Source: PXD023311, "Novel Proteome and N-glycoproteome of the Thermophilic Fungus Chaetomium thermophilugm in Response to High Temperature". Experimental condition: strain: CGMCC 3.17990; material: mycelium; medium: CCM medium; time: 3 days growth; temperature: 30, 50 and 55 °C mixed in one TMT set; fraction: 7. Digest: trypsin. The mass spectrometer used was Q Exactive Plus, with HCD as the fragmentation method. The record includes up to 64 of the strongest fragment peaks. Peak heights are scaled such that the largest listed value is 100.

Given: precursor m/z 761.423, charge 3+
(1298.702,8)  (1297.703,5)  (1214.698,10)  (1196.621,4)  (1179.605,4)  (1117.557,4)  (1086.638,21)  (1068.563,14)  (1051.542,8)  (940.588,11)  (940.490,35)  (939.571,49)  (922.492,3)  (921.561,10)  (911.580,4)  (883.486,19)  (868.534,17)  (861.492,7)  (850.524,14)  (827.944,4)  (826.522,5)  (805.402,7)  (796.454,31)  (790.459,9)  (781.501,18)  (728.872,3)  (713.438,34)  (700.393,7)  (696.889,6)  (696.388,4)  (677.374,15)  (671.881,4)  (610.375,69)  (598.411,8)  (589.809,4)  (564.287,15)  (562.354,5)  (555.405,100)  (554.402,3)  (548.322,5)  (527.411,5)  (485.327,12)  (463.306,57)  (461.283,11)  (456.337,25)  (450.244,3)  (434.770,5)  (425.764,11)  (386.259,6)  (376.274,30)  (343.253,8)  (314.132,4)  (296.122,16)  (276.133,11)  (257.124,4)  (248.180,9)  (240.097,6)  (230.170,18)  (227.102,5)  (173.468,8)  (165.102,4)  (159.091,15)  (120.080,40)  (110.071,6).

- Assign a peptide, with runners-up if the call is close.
  [TMT6plex]-LLVPESAFQQGSWFSK[TMT6plex]
Match confidence: 0.99

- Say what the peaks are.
  376.274 [y_1], 463.306 [y_2], 610.375 [y_3], 796.454 [y_4], 883.486 [y_5], 1068.563 [y_7], 1196.621 [y_8], 343.253 [b_1], 456.337 [b_2], 555.405 [b_3], 781.501 [b_5], 868.534 [b_6], 939.571 [b_7], 1086.638 [b_8], 1214.698 [b_9], 922.492 [y_6-18], 1051.542 [y_7-17], 1179.605 [y_8-17], 589.809 [y_8-18^2], 850.524 [b_6-18], 921.561 [b_7-18], 527.411 [a_3], 911.580 [a_7], 227.102 [int PE], 257.124 [int QQ], 276.133 [int FQ], 296.122 [int PES-18], 314.132 [int PES], 120.080 [Imm-F], 159.091 [Imm-W], 230.170 [whole tag]

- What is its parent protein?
  Carboxypeptidase (CTHT_0026440, G0S6J5, Chaetomium thermophilum), residues 75 to 90.

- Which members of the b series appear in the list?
  b1, b2, b3, b5, b6, b7, b8 and b9.